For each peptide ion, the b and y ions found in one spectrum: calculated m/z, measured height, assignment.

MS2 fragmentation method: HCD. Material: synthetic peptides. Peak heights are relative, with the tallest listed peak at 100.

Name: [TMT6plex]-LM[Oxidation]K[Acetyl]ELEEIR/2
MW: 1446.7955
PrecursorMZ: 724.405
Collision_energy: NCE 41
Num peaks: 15
175.119 77 y1
288.203 100 y2
343.254 37 b1
395.223 4 b4^2+
417.246 22 y3
490.290 5 b2
546.288 6 y4
659.372 20 y5
660.395 7 b3
788.415 8 y6
789.438 11 b4
902.522 2 b5
958.520 11 y7
1031.564 2 b6
1160.607 1 b7

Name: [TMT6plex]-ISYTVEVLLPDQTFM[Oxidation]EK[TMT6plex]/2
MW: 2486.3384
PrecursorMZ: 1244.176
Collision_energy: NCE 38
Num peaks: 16
343.254 49 b1
376.276 45 y1
430.286 44 b2
505.318 21 y2
593.350 28 b3
652.354 4 y3
694.397 47 b4
793.466 32 b5
799.422 3 y4
900.470 3 y5
922.508 100 b6
1021.577 64 b7
1028.528 3 y6
1134.661 42 b8
1240.608 9 y8
1247.745 17 b9

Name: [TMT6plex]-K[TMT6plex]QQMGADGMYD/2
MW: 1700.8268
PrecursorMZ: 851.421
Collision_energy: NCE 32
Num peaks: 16
297.108 11 y2
516.307 11 b5^2+
551.826 11 b6^2+
587.428 6 b1
609.339 100 b7^2+
637.850 70 b8^2+
703.370 42 b9^2+
715.487 3 b2
784.902 13 b10^2+
843.545 4 b3
974.586 3 b4
1031.607 2 b5
1102.644 2 b6
1217.671 3 b7
1274.693 3 b8
1405.733 2 b9

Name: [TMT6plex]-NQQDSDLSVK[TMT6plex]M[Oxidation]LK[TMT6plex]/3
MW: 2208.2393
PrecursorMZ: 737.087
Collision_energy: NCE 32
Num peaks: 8
344.213 40 b1
376.276 40 y1
472.272 20 b2
489.360 20 y2
646.922 80 y7^2+
747.952 40 y9^2+
787.433 40 b10^2+
917.416 100 b6

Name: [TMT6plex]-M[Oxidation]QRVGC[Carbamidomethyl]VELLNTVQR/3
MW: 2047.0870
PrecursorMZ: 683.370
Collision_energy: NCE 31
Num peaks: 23
175.119 100 y1
303.178 18 y2
331.186 9 b3^2+
402.246 9 y3
409.231 9 b5^2+
489.247 18 b6^2+
503.294 18 y4
603.302 45 b8^2+
617.337 64 y5
659.844 36 b9^2+
716.386 27 b10^2+
730.421 64 y6
772.422 18 y13^2+
773.408 36 b11^2+
823.931 45 b12^2+
836.452 45 y14^2+
843.505 64 y7
873.466 27 b13^2+
937.495 36 b14^2+
972.547 55 y8
1071.616 18 y9
1288.668 9 y11
1387.736 9 y12

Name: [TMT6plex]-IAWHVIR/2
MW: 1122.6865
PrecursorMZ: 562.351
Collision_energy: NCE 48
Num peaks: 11
175.119 87 y1
288.203 13 y2
343.254 49 b1
369.218 9 b4^2+
387.271 9 y3
414.291 100 b2
524.330 11 y4
600.371 51 b3
710.410 7 y5
737.430 18 b4
781.447 10 y6

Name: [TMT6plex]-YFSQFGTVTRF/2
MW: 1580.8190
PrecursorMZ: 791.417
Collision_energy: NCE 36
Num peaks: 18
166.086 12 y1
322.187 11 y2
393.234 75 b1
423.235 8 y3
540.302 37 b2
627.334 37 b3
680.373 27 y6
708.877 25 b10^2+
755.393 88 b4
827.441 21 y7
902.461 35 b5
955.500 12 y8
959.482 45 b6
1042.532 100 y9
1060.530 54 b7
1159.599 15 b8
1189.600 72 y10
1260.646 15 b9

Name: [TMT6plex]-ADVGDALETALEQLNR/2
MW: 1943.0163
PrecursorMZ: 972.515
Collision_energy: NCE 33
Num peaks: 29
175.119 22 y1
289.162 6 y2
301.207 24 b1
402.246 4 y3
416.234 97 b2
515.303 28 b3
530.305 28 y4
572.324 10 b4
659.347 6 y5
687.351 100 b5
758.388 19 b6
772.431 7 y6
843.468 12 y7
871.472 16 b7
944.516 28 y8
1000.515 25 b8
1073.559 17 y9
1101.562 9 b9
1172.600 12 b10
1186.643 11 y10
1257.680 67 y11
1285.684 12 b11
1372.707 6 y12
1414.726 16 b12
1429.728 27 y13
1528.797 33 y14
1542.785 5 b13
1643.823 12 y15
1655.869 2 b14

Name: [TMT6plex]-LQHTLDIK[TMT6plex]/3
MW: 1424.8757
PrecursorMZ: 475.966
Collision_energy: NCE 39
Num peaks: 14
304.690 40 b3^2+
343.254 25 b1
355.213 35 b4^2+
376.276 52 y1
411.755 2 b5^2+
469.269 16 b6^2+
471.313 100 b2
489.360 60 y2
604.387 54 y3
608.372 17 b3
709.419 2 b4
717.471 22 y4
818.518 7 y5
937.530 2 b6